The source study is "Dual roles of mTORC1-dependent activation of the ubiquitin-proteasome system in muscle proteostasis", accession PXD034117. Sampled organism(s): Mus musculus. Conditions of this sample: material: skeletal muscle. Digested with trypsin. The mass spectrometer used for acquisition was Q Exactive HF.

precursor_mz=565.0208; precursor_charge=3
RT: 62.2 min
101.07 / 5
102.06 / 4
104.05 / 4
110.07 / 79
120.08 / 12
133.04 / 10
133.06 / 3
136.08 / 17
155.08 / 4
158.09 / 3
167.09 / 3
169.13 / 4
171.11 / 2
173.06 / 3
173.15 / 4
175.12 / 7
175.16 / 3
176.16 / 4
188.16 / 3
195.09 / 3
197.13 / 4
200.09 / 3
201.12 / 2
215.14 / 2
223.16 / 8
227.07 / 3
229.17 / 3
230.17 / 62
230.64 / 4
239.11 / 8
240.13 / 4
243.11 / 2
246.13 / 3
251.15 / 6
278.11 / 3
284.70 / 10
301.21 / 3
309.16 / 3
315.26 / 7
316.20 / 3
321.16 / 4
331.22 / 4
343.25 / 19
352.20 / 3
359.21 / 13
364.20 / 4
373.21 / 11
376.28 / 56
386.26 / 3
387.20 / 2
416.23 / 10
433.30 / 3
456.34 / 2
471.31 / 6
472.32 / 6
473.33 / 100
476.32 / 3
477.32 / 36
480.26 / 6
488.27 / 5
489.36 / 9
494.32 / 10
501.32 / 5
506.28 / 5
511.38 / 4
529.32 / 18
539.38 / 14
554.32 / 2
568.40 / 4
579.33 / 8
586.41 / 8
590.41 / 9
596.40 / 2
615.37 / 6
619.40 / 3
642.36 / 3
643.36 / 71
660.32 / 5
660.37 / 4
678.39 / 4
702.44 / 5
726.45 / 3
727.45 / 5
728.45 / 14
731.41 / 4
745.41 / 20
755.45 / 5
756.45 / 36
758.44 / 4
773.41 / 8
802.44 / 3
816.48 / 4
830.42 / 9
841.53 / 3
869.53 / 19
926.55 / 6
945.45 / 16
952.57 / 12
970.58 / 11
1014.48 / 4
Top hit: [TMT6plex]-EGINILTHLPK[TMT6plex] - 0.99
Monoisotopic mass: 1692.0340 Da | Mass error: +3.9 ppm | Share of listed intensity explained: 57% | Bonds covered: 10 of 10 | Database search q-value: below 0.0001 | Protein: Complement C5 (C5, P06684) | Protein positions: 999-1009 | Taxon: Mus musculus | Precursor neutral mass: 1692.041 Da | Stretches of unproven order: none
Assigned peaks: 473.33 is y2, 110.07 is imm. H, 643.36 is b4, 230.17 is intact tag, 376.28 is y1, 756.45 is b5, 869.53 is b6, 529.32 is b3, 728.45 is a5, 359.21 is b1, 952.57 is b7-18, 970.58 is b7, 416.23 is b2, 223.16 is int. HL-28, 239.11 is int. TH, 586.41 is y3, 251.15 is int. HL, 615.37 is a4, 501.32 is a3, 197.13 is int. LT-18, 568.40 is y3-18, 331.22 is a1, 102.06 is imm. E, 352.20 is int. LTH, 841.53 is a6, 215.14 is int. LT, 554.32 is b8(2+), 171.11 is int. GI